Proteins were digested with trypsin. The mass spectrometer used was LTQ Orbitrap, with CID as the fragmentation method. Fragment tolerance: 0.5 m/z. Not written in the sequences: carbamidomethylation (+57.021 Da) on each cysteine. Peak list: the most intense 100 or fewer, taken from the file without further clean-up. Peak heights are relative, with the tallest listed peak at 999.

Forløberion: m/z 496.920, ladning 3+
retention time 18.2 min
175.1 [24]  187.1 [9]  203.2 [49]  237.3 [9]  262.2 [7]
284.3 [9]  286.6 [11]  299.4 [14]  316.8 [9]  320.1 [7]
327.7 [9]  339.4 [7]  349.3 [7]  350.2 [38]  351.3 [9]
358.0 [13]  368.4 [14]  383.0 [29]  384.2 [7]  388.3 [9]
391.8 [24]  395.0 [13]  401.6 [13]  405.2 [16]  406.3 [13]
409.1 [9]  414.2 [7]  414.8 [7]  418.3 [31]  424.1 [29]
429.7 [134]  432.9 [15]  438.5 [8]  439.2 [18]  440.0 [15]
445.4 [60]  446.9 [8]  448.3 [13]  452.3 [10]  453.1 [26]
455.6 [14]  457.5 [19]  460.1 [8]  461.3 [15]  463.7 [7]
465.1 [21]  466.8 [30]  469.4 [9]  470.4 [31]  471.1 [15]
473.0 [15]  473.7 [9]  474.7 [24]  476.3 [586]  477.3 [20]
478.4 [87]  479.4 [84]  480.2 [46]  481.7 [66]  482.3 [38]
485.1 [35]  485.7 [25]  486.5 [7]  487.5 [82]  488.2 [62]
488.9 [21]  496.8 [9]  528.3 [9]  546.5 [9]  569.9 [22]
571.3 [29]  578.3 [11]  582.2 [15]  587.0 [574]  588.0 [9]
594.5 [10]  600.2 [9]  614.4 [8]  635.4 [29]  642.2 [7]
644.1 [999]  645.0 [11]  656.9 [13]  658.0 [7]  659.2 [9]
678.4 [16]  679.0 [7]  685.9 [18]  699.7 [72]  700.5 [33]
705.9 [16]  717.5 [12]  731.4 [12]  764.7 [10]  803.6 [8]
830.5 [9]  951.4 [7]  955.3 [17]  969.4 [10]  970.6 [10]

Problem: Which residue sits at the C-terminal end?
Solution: It is arginine (R).

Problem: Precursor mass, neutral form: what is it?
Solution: 1487.738 Da, found by subtracting 1.00728 from the m/z and multiplying the difference by 3.

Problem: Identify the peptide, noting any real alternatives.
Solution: TTNPADSSVGRVER (secure, 99%)

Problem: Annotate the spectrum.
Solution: b2 203.2, y12^3+ 429.7, y8^2+ 445.4, b5 485.1, y11^2+ 587.0, y12^2+ 644.1

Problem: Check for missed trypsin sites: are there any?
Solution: The sequence shows 1: after R11.